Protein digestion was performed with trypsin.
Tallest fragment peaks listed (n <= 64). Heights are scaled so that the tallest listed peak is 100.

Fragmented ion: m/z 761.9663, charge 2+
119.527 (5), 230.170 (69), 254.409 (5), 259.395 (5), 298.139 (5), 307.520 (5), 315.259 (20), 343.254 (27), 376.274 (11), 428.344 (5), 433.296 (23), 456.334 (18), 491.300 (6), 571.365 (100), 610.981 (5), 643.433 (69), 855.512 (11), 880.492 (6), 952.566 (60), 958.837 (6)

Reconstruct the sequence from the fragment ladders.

Since the precursor at m/z 761.9663 has charge 2+, its neutral mass is 1521.918 Da.

Start at 19.018 (water plus a proton) and follow the y series from the C-terminus:
y1 376.274: +357.256 = K(+229.16)
y2 433.296: +57.022 = G
y4 643.433: +210.137 = a mass that would fit L/I + P
y6 855.512: +212.079 = a mass that would fit D + P
y7 952.566: +97.054 = P
Gap between the last y ion and the whole peptide (MH+): 570.36 = a stretch of undetermined residues

Stepping through the b ions from the N-terminus, beginning from a proton (1.007):
b1 343.254: +342.247 = L/I with the terminal +229.16
b2 456.334: +113.080 = L/I
b3 571.365: +115.031 = D
b? 880.492: +309.127 = a stretch of undetermined residues

Reading, N- to C-terminus: [TMT6plex]-LLDP[gap 212.079][gap 210.137]GK[TMT6plex] (unresolved stretches are given as masses). Read L as L or I.

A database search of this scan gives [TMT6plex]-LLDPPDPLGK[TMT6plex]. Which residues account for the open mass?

The gap of 212.079 is PD, calculated 212.080.
The gap of 210.137 is PL, calculated 210.137.
Total: 1521.917 Da calculated, 1521.918 Da from the precursor.

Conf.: 99%
Explained peaks:
| m/z | ion |
|---|---|
| 571.365 | b3 |
| 643.433 | y4 |
| 230.170 | cleaved tag |
| 952.566 | y7 |
| 343.254 | b1 |
| 433.296 | y2 |
| 315.259 | a1 |
| 456.334 | b2 |
| 376.274 | y1 |
| 855.512 | y6 |
| 880.492 | b6 |
| 428.344 | a2 |